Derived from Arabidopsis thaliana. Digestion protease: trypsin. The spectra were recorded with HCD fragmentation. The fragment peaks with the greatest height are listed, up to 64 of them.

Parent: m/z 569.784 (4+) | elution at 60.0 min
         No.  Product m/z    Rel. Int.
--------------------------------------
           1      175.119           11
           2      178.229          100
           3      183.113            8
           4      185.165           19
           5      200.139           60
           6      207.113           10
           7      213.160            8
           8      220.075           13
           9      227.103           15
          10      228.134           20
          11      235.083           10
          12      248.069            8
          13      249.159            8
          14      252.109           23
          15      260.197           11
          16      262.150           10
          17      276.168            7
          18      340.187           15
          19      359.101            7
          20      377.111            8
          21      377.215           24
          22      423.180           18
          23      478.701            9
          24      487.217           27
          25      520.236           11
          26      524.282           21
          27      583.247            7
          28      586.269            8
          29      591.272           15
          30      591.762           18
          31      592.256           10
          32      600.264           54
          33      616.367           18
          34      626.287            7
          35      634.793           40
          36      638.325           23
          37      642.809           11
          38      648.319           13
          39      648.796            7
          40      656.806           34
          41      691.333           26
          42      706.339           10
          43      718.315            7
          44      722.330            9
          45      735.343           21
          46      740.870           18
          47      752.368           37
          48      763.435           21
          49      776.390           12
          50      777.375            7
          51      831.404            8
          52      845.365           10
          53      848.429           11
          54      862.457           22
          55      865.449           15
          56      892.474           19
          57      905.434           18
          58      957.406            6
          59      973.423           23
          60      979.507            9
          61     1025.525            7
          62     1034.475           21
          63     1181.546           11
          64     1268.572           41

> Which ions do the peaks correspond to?
175.119 -> y1, 235.083 -> b2-17, 252.109 -> b2, 276.168 -> y2, 340.187 -> internal-PEL, 377.215 -> y3, 478.701 -> b9-17^2+, 487.217 -> b9^2+, 524.282 -> y4, 600.264 -> b11^2+, 638.325 -> y5, 656.806 -> b12^2+, 706.339 -> b13^2+, 735.343 -> y6-17, 752.368 -> y6, 845.365 -> b8, 848.429 -> y7-17, 865.449 -> y7, 973.423 -> b9

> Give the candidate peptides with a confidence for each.
NHGNPTSHQPELVLNNFTTR (very strong)

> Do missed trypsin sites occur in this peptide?
None present.

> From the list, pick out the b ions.
b2, b8, b9, b11, b12 and b13.

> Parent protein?
(thale cress) hypothetical protein (AT9943_LOCUS14558, A0A7G2EWL1), residues 219 to 238 (not unique: other genes encoding it, 2).